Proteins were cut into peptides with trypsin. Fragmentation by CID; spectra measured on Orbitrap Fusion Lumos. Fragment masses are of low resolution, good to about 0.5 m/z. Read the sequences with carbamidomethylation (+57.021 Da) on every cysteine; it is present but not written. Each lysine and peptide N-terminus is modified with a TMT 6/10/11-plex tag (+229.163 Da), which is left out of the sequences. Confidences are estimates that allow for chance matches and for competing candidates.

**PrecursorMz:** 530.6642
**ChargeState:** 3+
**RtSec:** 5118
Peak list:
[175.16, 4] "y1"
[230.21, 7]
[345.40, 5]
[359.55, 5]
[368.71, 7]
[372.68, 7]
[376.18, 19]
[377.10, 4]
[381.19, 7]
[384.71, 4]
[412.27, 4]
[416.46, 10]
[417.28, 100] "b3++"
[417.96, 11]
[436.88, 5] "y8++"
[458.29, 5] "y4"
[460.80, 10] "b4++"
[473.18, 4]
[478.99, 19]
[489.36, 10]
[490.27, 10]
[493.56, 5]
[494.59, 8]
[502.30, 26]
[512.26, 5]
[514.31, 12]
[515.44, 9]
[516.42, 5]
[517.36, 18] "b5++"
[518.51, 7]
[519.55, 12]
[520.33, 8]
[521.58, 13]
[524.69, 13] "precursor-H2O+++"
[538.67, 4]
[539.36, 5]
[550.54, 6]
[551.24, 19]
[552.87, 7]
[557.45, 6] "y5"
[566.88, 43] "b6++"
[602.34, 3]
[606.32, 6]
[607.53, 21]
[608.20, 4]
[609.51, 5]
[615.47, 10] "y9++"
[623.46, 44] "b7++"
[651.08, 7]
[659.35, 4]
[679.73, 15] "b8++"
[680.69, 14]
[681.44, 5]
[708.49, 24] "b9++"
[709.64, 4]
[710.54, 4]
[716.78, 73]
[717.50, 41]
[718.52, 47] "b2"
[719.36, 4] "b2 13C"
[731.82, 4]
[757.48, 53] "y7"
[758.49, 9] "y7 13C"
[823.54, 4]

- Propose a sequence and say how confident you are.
  MKDSLVLLGR (confidence 0.99)

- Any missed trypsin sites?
  1: after K2.

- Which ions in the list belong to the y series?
  y1, y4, y5, y7, y8 and y9.

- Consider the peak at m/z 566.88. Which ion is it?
  m/z 566.88 is due to b6++, that is, the first 6 residues (MKDSLV), charge 2+.

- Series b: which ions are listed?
  b2, b3, b4, b5, b6, b7, b8 and b9.